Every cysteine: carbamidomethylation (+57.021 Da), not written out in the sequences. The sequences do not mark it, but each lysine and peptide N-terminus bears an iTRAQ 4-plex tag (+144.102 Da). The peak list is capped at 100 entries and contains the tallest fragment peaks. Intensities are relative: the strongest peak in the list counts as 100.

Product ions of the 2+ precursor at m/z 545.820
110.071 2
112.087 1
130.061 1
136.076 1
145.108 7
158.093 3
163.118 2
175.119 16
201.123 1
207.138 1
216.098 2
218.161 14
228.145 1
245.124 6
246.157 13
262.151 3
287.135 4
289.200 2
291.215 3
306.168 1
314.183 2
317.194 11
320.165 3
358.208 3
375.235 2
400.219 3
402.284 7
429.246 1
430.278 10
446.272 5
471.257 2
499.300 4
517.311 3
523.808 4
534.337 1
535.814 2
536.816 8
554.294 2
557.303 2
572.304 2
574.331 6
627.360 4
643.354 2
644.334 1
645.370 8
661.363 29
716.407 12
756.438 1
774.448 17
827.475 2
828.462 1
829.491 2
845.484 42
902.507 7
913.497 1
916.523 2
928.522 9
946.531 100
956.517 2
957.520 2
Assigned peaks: 112.087: R-NH3 immonium, 145.108: cleaved tag, 158.093: y1-NH3+, 175.119: y1+, 201.123: internal LS, 216.098: internal SQ, 218.161: a1+, 245.124: y2-NH3+, 246.157: b1+, 262.151: y2+, 287.135: internal SQA, 289.200: a2+, 317.194: b2+, 358.208: y3-NH3+, 375.235: y3+, 400.219: internal ALSQ, 402.284: a3+, 429.246: y4-NH3+, 430.278: b3+, 446.272: y4+, 499.300: b4-H2O+, 517.311: b4+, 536.816: parent-H2O++, 557.303: y5-NH3+, 574.331: y5+, 627.360: b5-H2O+, 643.354: y6-H2O+, 644.334: y6-NH3+, 645.370: b5+, 661.363: y6+, 716.407: b6+, 756.438: y7-H2O+, 774.448: y7+, 827.475: y8-H2O+, 828.462: y8-NH3+, 829.491: b7+, 845.484: y8+, 916.523: b8+
Sequence: TALSQALSR (prob. 99%)
Theoretical neutral mass: 1089.6264 Da
Explained intensity: 63%
Precursor neutral mass: 1089.625 Da
Residues the ladder does not order: none

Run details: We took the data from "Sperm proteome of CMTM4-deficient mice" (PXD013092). organism=Mus musculus. The protease here was trypsin. Data were collected on Q Exactive.